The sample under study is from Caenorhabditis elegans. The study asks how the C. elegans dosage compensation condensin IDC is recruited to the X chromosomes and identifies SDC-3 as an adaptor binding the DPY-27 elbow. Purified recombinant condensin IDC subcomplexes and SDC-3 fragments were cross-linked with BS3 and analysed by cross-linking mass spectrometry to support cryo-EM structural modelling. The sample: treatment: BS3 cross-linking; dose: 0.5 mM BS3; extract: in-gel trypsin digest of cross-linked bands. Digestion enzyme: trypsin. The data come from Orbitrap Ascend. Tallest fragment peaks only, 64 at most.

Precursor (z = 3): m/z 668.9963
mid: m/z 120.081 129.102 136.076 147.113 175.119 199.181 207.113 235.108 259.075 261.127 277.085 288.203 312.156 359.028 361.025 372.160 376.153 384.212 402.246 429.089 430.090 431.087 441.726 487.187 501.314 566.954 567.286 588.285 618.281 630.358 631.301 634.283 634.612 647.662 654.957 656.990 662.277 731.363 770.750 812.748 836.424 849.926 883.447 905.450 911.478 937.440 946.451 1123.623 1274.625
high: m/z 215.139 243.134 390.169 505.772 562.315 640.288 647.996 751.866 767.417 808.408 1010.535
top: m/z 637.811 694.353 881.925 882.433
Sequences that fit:
1. IEM(ox)LDLC(triox)LKDHEVNIR, strong
Modified residues: oxidation on M3 and trioxidation on C7; Chemical formula: C83H141N23O30S2; Bond coverage: 15 of 15; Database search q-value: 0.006; From protein: Condensin complex subunit capg-1 (capg-1, G5EFJ4); Residues: 341-356; Organism: Caenorhabditis elegans; Stretches of unproven order: none
Peak annotations:
| m/z | ion |
|---|---|
| 882.433 | y14^2 iso1 |
| 637.811 | y10^2 |
| 881.925 | y14^2 |
| 694.353 | y11^2 |
| 505.772 | y8^2 |
| 808.408 | y13^2 |
| 751.866 | y12^2 |
| 243.134 | b2 |
| 562.315 | y9^2 |
| 215.139 | a2 |
| 1010.535 | y8 |
| 767.417 | y6 |
| 647.996 | parent-CH4SO^3 iso1 |
| 390.169 | b3 |
| 402.246 | y3 |
| 849.926 | y14-CH4SO^2 |
| 946.451 | y15^2 |
| 175.119 | y1 |
| 647.662 | parent-CH4SO^3 |
| 501.314 | y4 |
| 630.358 | y5 |
| 618.281 | b5 |
| 937.440 | y15-H2O^2 |
| 588.285 | y14^3 |
| 441.726 | y7^2 |
| 259.075 | int(EM(ox)-H2O) |
| 1274.625 | y10 |
| 376.153 | int(M(ox)LD) |
| 631.301 | y15^3 |
| 1123.623 | y9 |
| 372.160 | b3-H2O |
| 277.085 | int(EM(ox)) |
| 731.363 | b6 |
| 261.127 | int(M(ox)L) |
| 288.203 | y2 |
| 384.212 | y6^2 |